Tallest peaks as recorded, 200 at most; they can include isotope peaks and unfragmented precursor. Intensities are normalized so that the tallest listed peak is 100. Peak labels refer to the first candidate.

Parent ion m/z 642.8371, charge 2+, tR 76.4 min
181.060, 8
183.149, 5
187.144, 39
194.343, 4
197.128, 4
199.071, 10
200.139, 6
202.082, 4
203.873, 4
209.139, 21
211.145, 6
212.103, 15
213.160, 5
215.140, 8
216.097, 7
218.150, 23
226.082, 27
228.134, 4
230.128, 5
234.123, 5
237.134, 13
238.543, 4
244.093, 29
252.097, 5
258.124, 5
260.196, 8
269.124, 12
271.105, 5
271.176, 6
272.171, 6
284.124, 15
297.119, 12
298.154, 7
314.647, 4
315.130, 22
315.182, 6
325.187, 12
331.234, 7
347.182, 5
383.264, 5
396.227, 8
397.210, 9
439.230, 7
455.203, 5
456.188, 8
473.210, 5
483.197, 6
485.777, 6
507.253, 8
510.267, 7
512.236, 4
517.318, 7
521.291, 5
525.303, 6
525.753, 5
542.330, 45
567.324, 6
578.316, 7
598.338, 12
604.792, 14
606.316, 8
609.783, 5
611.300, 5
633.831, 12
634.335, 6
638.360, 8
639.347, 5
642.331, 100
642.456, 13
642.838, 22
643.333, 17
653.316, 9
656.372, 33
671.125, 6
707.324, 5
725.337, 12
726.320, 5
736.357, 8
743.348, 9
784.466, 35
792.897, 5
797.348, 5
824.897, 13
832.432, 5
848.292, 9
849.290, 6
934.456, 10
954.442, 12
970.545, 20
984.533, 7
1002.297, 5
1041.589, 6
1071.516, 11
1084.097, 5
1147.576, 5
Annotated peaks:
| m/z | ion |
|---|---|
| 218.150 | y(2) +AK |
| 331.234 | y(3) +L |
| 542.330 | y(5) +PN |
| 656.372 | y(6) +N |
| 784.466 | y(7) +K |
| 970.545 | y(8) +W |
| 485.777 | y(8)^2 |
| 1041.589 | y(9) +A |
| 521.291 | y(9)^2 |
| 578.316 | y(10)^2 +N |
| 244.093 | b(2) +EN |
| 315.130 | b(3) +A |
| 743.348 | b(6) +WKN |
| 954.442 | b(8) +PN |
| 200.139 | y(2)-18 |
| 525.303 | y(5)-17 |
| 639.347 | y(6)-17 |
| 226.082 | b(2)-18 |
| 297.119 | b(3)-18 |
| 483.197 | b(4)-18 |
| 725.337 | b(6)-18 |
| 726.320 | b(6)-17 |
| 525.753 | b(9)-17^2 |
| 216.097 | a(2) |
| 633.831 | prec-18^2 |
| 642.838 | prec^2 |
| 212.103 | int(NP) |
| 228.134 | int(NL) |
| 230.128 | int(AW-28) |
| 258.124 | int(AW) |
| 315.182 | int(WK) |
| 325.187 | int(PNL) |
| 396.227 | int(PNLA) |
| 439.230 | int(NPNL) |
| 634.335 | prec-18^2 13C |
Candidate sequences: {"ENAWKNPNLAK": "99%"}
Mass error: -2.0 ppm | Intensity explained: 44% | Cleavages seen: 8 of 10 | Protein: C-type cytochrome, putative (CT0188, Q8KFY2) | Neutral mass: 1283.660 Da | Peptide ends: one end was not made by the enzyme

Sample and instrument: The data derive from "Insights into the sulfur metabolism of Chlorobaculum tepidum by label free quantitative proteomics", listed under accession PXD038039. Material from Chlorobaculum tepidum TLS was analysed. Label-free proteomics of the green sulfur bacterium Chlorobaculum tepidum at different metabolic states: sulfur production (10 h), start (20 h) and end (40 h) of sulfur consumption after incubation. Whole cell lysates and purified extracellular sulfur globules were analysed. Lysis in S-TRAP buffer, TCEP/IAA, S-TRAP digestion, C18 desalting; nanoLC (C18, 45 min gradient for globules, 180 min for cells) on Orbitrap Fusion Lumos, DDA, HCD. Recorded for this sample: material: whole cell lysate; time: 40 hours post incubation. The digesting enzyme was trypsin. Fragmentation | HCD.